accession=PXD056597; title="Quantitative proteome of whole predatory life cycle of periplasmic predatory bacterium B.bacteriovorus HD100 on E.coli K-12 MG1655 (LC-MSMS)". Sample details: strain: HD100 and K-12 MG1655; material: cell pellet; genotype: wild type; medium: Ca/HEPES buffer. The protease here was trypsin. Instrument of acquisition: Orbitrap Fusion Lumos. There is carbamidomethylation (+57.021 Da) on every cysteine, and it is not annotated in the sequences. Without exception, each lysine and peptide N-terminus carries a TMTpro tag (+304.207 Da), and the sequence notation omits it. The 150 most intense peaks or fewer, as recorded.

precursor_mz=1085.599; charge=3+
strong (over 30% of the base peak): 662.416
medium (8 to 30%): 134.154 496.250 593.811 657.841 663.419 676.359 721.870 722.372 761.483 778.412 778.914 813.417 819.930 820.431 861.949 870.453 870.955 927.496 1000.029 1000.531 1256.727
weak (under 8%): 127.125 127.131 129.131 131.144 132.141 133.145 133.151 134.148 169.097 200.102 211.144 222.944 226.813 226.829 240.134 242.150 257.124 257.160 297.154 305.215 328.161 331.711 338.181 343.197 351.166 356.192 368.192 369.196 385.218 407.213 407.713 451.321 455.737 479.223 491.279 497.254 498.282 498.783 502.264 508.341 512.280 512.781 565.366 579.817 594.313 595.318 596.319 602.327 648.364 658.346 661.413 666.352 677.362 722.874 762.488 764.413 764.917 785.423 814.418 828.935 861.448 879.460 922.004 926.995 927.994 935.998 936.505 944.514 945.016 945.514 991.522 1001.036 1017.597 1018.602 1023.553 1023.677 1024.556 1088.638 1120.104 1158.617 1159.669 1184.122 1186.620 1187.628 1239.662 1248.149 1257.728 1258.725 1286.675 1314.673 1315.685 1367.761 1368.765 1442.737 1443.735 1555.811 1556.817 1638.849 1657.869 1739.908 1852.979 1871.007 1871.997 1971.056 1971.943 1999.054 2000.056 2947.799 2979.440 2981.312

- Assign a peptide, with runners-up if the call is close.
    GEGQHPLYQQLTTLQPAAQQVPGGK, probability 99%

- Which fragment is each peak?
  reporter (127.125), reporter (127.131), reporter (129.131), reporter (131.144), reporter (132.141), reporter (133.145), reporter (133.151), reporter (134.148), reporter (134.154), int(PA) (169.097), int(AQ) (200.102), int(PL) (211.144), int(PAA) (240.134), int(QL) (242.150), int(QQ) (257.124), int(QPA) (297.154), whole tag (305.215), int(AQQ) (328.161), y4 2+ (331.711), int(QLT) (343.197), int(QQV) (356.192), int(QPAA) (368.192), int(QPAA) iso1 (369.196), b5 2+ (407.213), b5 2+ iso1 (407.713), y1 (451.321), b6 2+ (455.737), b2 (491.279), int(PAAQQ) (496.250), int(PAAQQ) iso1 (497.254), int(PLYQ) (502.264), y2 (508.341), b7 2+ (512.280), b7 2+ iso1 (512.781), y3 (565.366), b8 2+ (593.811), b8 2+ iso1 (594.313), int(PAAQQV) (595.318), int(PAAQQV) iso1 (596.319), a4 (648.364), b9 2+ (657.841), b9 2+ iso1 (658.346), y4 (662.416), y4 iso1 (663.419), b4 (676.359), b4 iso1 (677.362), b10 2+ (721.870), b10 2+ iso1 (722.372), b10 2+ iso2 (722.874), y5 (761.483), y5 iso1 (762.488), b11 2+ (778.412), b11 2+ iso1 (778.914), a5 (785.423), b5 (813.417), b5 iso1 (814.418), b12-H2O 2+ (819.930), b12-H2O 2+ iso1 (820.431), b12 2+ (828.935), b13-H2O 2+ (870.453), b13-H2O 2+ iso1 (870.955), b13 2+ (879.460), b14-H2O 2+ (926.995), b14-NH3 2+ (927.496), b14-NH3 2+ iso1 (927.994), b14 2+ (935.998), b14 2+ iso1 (936.505), b15-NH3 2+ (991.522), b15 2+ (1000.029), b15 2+ iso1 (1000.531), b15 2+ iso2 (1001.036), y7 (1017.597), y7 iso1 (1018.602), b7 (1023.553), b7 iso1 (1024.556), y8 (1088.638), a8 (1158.617), y9 (1159.669), b8 (1186.620), b8 iso1 (1187.628), y10 (1256.727), y10 iso1 (1257.728), y10 iso2 (1258.725), a9 (1286.675), b9 (1314.673), b9 iso1 (1315.685), y11-NH3 (1367.761), y11-NH3 iso1 (1368.765), b10 (1442.737), b10 iso1 (1443.735), b11 (1555.811), b11 iso1 (1556.817), b12-H2O (1638.849), b13-H2O (1739.908), b14-H2O (1852.979), b14 (1871.007), b14 iso1 (1871.997), a15 (1971.056), b15 (1999.054), b15 iso1 (2000.056)